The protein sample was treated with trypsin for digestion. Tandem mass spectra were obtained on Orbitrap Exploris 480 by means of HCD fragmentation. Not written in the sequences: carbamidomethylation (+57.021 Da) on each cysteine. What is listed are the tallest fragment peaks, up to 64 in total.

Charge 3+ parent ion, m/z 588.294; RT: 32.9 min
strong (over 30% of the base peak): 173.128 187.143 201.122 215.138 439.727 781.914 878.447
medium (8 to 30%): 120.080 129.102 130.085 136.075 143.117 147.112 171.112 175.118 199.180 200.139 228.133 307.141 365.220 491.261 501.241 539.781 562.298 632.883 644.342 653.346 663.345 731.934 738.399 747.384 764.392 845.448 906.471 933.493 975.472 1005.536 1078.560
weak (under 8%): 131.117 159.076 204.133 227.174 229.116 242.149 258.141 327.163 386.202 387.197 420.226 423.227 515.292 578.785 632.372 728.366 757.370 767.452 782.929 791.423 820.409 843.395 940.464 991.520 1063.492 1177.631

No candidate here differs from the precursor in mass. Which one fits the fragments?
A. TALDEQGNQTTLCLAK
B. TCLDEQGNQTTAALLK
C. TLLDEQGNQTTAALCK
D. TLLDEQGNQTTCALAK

Option: C; peptide: TLLDEQGNQTTAALCK. Matched b and y fragment ions: 2 for A, 2 for B, 9 for C and 6 for D.

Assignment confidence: very strong, 99%
Fragment ions: 129.10 (y1-H2O) | 130.09 (y1-NH3) | 147.11 (y1) | 187.14 (a2) | 215.14 (b2) | 307.14 (y2) | 420.23 (y3) | 491.26 (y4) | 562.30 (y5) | 663.35 (y6) | 757.37 (b7) | 764.39 (y7)